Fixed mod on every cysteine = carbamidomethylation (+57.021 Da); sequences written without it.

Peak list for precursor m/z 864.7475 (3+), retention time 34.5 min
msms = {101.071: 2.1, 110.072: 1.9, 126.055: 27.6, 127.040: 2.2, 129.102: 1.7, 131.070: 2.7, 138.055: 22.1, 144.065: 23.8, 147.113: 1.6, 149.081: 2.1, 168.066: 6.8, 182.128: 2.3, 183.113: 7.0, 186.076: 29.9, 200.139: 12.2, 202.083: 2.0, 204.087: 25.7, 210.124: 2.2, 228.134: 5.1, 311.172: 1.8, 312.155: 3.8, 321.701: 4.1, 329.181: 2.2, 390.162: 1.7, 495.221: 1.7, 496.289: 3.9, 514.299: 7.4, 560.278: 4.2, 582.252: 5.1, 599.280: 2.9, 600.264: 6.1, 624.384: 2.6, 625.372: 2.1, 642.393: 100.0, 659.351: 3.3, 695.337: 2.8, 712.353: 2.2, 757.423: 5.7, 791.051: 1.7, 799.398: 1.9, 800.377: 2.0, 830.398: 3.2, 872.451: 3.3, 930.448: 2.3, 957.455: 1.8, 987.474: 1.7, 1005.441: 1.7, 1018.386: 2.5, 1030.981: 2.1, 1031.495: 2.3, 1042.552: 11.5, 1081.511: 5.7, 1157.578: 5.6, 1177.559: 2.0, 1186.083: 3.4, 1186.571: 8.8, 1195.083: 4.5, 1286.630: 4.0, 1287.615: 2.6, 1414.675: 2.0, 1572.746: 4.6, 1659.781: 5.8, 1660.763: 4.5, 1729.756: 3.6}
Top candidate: QVTSNSLSGTQEDGLDDPRLEK, carrying O-linked sugar of composition HexNAc1 (+203.079 Da) at an undetermined site
Estimated confidence: fairly confident, 90%
Measured neutral mass: 2591.221 Da
Fragment assignments:
m/z 147.113: y1
m/z 642.393: y5
m/z 321.701: y5^2
m/z 757.423: y6
m/z 872.451: y7
m/z 1042.552: y9
m/z 1157.578: y10
m/z 1286.630: y11
m/z 1414.675: y12
m/z 1572.746: y14
m/z 1659.781: y15
m/z 830.398: y15^2
m/z 930.448: y17^2
m/z 987.474: y18^2
m/z 1030.981: y19^2
m/z 1081.511: y20^2
m/z 228.134: b2
m/z 329.181: b3
m/z 129.102: y1-H2O
m/z 624.384: y5-H2O
m/z 625.372: y5-NH3
m/z 210.124: b2-H2O
m/z 311.172: b3-H2O
m/z 312.155: b3-NH3
m/z 599.280: b6-H2O
m/z 600.264: b6-NH3
m/z 712.353: b7-H2O
m/z 799.398: b8-H2O
m/z 800.377: b8-NH3
m/z 957.455: b10-H2O
m/z 1729.756: b17-H2O
m/z 101.071: a1
m/z 200.139: a2
m/z 138.055: ox HexNAc fragment
m/z 144.065: ox HexNAc fragment
m/z 168.066: ox HexNAc-2H2O
m/z 186.076: ox HexNAc-H2O
m/z 204.087: ox HexNAc
m/z 1195.083: Y0^2
m/z 202.083: internal-SN
m/z 390.162: internal-TSNS
m/z 496.289: internal-PRLE

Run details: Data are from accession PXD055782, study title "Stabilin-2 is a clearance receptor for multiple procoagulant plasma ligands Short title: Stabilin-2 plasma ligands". This sample is of Homo sapiens origin. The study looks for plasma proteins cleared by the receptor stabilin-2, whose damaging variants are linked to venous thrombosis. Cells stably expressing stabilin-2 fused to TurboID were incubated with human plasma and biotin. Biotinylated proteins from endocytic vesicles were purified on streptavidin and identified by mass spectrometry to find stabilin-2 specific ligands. Recorded for this sample: material: cultured cells incubated with human plasma; treatment: human plasma and biotin (TurboID proximity labeling); extract: streptavidin pull-down of biotinylated proteins. Proteins were subjected to digestion with trypsin. How were the spectra acquired? On Q Exactive, using HCD.